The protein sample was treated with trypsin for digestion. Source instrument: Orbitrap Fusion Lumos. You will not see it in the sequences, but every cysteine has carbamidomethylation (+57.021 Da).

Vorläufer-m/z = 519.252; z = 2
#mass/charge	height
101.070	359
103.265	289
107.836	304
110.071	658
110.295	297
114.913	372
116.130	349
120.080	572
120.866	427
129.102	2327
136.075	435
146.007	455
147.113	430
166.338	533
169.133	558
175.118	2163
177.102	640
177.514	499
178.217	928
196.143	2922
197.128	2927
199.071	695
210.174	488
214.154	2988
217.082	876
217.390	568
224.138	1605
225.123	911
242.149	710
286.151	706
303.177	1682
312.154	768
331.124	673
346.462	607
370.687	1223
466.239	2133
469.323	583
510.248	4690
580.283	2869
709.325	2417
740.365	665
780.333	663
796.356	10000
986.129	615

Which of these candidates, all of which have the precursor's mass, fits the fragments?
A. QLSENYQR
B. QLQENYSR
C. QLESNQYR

A, QLSENYQR.

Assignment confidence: 99%
Labelled peaks: a1 101.070, imm. Y 136.075, y1 175.118, internal SE-H2O 199.071, a2 214.154, internal SE 217.082, b2-H2O 224.138, b2-NH3 225.123, b2 242.149, y2-NH3 286.151, y2 303.177, b3-NH3 312.154, internal SEN 331.124, y3 466.239, precursor-H2O++ 510.248, y4 580.283, y5 709.325, y6 796.356